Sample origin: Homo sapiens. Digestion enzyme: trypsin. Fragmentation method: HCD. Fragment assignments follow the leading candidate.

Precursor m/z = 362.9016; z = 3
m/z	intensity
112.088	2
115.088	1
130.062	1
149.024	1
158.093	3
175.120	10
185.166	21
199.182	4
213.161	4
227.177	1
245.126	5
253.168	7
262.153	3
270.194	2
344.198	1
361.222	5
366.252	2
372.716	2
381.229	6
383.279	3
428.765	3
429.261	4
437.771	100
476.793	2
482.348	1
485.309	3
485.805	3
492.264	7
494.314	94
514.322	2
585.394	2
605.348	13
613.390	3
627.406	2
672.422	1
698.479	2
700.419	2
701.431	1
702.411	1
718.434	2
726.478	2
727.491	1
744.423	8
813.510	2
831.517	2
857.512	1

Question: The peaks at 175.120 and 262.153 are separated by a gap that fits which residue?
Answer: The spacing of 87.033 matches serine (S), whose residue mass is 87.032.

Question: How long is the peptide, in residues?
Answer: It has 9 residues.

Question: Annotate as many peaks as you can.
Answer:
ion	m/z
y7++	437.771
y8++	494.314
a2+	185.166
y5+	605.348
y1+	175.120
y6-NH3+	744.423
y4+	492.264
y6++	381.229
y2-NH3+	245.126
y3+	361.222
int. LI-CO	199.182
b2+	213.161
y7-NH3++	429.261
y7-H2O++	428.765
y1-NH3+	158.093
y8-NH3++	485.805
y2+	262.153
y8-H2O++	485.309
int. LIR	383.279
b6+	726.478
int. IRIM	514.322
imm(R-NH3)	112.088
y6-NH3++	372.716
int. IR	270.194
a6+	698.479
y7-NH3+	857.512
b4+	482.348
int. LI	227.177
y3-NH3+	344.198

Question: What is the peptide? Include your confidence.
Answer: VLIRIMVSR
ID confidence: confident, 99%

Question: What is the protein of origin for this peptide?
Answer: Annexin A2 (ANXA2, P07355), residues 287 to 295 (not unique: other genes encoding it, 1).

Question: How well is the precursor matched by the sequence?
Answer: Calculated m/z: 362.8987; error: +7.9 ppm.